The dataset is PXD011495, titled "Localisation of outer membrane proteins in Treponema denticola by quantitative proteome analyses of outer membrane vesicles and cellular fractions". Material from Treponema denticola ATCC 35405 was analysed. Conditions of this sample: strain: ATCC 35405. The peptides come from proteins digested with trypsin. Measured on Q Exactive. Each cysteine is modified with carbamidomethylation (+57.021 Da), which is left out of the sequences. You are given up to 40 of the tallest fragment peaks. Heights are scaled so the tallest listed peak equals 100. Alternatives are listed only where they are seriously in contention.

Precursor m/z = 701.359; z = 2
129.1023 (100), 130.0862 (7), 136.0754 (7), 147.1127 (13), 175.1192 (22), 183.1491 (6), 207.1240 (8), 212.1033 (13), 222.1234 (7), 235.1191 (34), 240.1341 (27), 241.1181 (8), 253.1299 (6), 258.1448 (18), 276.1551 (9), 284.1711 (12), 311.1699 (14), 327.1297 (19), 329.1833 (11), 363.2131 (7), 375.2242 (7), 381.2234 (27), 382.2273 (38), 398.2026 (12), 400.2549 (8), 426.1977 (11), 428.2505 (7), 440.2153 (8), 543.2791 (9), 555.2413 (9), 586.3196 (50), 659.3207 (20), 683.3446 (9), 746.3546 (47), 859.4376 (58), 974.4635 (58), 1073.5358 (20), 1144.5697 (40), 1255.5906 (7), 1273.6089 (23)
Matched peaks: 175.1192 -> y1+ | 240.1341 -> b2-H2O+ | 241.1181 -> b2-NH3+ | 258.1448 -> b2+ | 311.1699 -> b3-H2O+ | 329.1833 -> b3+ | 400.2549 -> a4+ | 428.2505 -> b4+ | 543.2791 -> b5+ | 659.3207 -> y6+ | 746.3546 -> y7+ | 859.4376 -> y8+ | 974.4635 -> y9+ | 1073.5358 -> y10+ | 1144.5697 -> y11+ | 1255.5906 -> y12-H2O+ | 1273.6089 -> y12+
Putative peptide: KEAVDLSGGQNQR
How sure: 99%
Modifications: none | Calculated monoisotopic mass: 1400.7008 Da | Share of listed intensity explained: 49% | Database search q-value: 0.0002 | Taxon: Treponema denticola